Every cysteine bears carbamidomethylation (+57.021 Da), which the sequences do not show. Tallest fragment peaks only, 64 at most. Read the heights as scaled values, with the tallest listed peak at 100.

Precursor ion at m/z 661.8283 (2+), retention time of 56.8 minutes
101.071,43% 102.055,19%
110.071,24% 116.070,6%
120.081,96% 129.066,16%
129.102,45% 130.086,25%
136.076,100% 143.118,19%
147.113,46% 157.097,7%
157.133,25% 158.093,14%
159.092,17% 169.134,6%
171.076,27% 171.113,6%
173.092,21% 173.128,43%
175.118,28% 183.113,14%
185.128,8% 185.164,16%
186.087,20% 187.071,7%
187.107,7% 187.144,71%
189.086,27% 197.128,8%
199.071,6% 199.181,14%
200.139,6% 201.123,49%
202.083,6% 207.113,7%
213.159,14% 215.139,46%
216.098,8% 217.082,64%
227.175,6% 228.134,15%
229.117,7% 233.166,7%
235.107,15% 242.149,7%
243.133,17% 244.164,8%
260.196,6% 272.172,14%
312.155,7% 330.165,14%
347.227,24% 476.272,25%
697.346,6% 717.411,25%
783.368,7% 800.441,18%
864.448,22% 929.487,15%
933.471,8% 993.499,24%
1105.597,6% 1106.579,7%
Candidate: TDLEM[Oxidation]QIESLK (prob. 99%)
Mods: oxidation on M5
Monoisotopic mass: 1321.6435 Da
Precursor mass error: -1.1 ppm
Cleavages seen: 8 of 10
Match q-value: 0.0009
Source protein: Keratin, type I cytoskeletal 19 (Krt19, P19001)
Neutral mass: 1321.642 Da
Assignments: y1+ 147.113; y2+ 260.196; y3+ 347.227; y4+ 476.272; y6+ 717.411; y7+ 864.448; y8+ 993.499; y9+ 1106.579; b2+ 217.082; b3+ 330.165; y1-H2O+ 129.102; y1-NH3+ 130.086; y8-CH4SO+ 929.487; b2-H2O+ 199.071; b3-H2O+ 312.155; a2+ 189.086; imm. Q 101.071; imm. E 102.055

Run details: organism=Mus musculus. Sample conditions: material: feces. The enzyme used for digestion was trypsin. Instrument: Q Exactive.